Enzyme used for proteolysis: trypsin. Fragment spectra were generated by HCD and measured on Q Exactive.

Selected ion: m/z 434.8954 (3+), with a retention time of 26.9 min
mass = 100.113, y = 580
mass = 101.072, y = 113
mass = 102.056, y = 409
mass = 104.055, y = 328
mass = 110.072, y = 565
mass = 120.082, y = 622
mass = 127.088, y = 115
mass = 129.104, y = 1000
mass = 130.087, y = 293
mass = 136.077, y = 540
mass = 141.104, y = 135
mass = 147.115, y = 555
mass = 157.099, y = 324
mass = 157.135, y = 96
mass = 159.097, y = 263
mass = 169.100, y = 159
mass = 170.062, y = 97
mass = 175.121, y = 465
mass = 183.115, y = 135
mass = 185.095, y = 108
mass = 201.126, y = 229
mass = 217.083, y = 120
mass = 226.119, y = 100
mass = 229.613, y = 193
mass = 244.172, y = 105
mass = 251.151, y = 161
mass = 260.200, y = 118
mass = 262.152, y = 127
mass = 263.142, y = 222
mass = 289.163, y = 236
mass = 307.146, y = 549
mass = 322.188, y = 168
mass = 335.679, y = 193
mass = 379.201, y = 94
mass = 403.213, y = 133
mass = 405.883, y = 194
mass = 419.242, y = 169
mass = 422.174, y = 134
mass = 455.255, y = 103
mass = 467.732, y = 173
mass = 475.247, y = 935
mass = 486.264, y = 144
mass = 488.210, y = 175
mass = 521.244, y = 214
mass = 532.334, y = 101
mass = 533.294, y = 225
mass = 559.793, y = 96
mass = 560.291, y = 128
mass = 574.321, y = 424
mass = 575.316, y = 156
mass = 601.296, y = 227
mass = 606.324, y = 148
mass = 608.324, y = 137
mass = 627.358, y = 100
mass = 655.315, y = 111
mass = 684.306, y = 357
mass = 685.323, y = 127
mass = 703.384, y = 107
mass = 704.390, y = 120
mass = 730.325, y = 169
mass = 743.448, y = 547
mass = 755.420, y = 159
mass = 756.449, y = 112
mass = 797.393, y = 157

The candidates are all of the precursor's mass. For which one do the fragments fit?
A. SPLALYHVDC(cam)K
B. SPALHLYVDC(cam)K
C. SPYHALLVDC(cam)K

B
A count of matched b and y ions gives 8 for A, 10 for B and 7 for C.

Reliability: almost certain
Fragment matches: 110.07 immonium H | 129.10 y1-H2O+ | 130.09 y1-NH3+ | 136.08 immonium Y | 147.12 y1+ | 157.10 a2+ | 185.10 b2+ | 307.15 y2+ | 322.19 int. ALH | 405.88 y10+++ | 419.24 int. PALH | 422.17 y3+ | 467.73 y7++ | 521.24 y4+ | 532.33 int. PALHL | 559.79 y9++ | 560.29 y9++ 13C | 608.32 y10++ | 684.31 y5+ | 797.39 y6+